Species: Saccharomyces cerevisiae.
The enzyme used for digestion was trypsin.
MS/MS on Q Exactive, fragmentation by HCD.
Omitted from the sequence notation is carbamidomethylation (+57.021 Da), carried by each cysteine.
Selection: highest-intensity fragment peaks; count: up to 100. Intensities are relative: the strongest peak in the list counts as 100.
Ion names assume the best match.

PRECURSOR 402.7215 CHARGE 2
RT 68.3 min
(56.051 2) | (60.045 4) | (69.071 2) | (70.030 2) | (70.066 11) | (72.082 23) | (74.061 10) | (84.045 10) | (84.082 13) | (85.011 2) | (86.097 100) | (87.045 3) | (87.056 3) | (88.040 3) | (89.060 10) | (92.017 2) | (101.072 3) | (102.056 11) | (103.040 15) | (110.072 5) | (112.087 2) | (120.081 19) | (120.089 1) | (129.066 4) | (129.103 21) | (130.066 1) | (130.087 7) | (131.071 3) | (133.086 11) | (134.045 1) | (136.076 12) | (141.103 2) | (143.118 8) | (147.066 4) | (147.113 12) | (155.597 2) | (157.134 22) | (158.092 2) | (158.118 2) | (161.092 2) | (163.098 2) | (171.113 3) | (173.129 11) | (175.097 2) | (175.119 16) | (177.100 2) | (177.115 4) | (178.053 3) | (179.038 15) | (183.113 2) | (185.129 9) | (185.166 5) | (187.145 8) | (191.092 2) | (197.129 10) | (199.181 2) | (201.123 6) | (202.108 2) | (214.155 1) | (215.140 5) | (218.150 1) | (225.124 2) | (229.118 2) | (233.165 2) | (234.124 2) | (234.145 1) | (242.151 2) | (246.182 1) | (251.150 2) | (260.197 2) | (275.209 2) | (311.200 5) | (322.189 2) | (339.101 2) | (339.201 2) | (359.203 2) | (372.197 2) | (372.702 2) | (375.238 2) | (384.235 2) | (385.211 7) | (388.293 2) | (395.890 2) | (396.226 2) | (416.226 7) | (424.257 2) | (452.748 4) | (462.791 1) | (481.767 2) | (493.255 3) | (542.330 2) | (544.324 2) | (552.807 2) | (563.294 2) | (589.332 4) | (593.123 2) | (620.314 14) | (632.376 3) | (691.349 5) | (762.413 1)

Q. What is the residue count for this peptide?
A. A total of 8 residues.

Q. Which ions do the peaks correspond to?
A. y1 at 175.12; y3 at 359.20; y4 at 416.23; y5 at 563.29; y6 at 620.31; y7 at 691.35; b2 at 185.13; b3 at 242.15; y1-NH3 at 158.09; a2 at 157.13; a3 at 214.16; Imm-S at 60.05; Imm-P at 70.07; Imm-L/I at 86.10; Imm-R-NH3 at 112.09; Imm-F at 120.08

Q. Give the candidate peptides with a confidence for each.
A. LAGFGPSR
Chance of being right: 0.99